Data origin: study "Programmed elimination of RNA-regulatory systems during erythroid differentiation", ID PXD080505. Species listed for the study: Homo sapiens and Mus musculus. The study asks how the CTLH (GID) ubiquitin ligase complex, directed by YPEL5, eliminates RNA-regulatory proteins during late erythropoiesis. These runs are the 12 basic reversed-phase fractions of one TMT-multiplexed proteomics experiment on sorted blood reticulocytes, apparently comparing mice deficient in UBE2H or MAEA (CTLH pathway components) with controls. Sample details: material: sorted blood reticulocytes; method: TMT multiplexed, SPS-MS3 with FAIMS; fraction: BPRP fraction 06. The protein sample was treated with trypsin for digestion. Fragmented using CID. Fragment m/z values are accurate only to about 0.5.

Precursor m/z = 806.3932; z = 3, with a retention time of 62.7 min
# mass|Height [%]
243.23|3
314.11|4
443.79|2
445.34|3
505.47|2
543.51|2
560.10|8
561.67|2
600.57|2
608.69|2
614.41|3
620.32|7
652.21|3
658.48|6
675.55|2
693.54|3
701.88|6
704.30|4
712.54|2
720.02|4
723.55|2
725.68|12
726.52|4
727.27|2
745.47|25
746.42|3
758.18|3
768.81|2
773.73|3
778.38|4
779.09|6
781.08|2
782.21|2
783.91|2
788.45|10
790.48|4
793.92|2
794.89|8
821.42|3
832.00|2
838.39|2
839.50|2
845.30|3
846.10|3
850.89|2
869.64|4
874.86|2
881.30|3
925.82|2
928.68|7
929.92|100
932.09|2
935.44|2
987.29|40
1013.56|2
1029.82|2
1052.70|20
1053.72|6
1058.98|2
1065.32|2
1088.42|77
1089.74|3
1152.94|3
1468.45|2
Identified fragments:
y13^2 929.92
y16^2 1088.42
y14^2 987.29
y9^2 745.47
y15^2 1052.70
y16^3 725.68
b5 560.10
y10^2 794.89
b3 314.11
b14^2 790.48
b2 243.23
b4 445.34
y4-17 821.42
y2 505.47
Putative IDs:
- IEAMDPATVEQQEHWFEK(+229.16) [high, 99%]
PTMs: a TMT 6/10/11-plex tag on K18; Calculated mass: 2416.1572 Da; Intensity explained: 66%; Precursor neutral mass: 2416.158 Da; Stretches of unproven order: I1-E2, P6-T8, E10-H14, W15-F16, E17-K18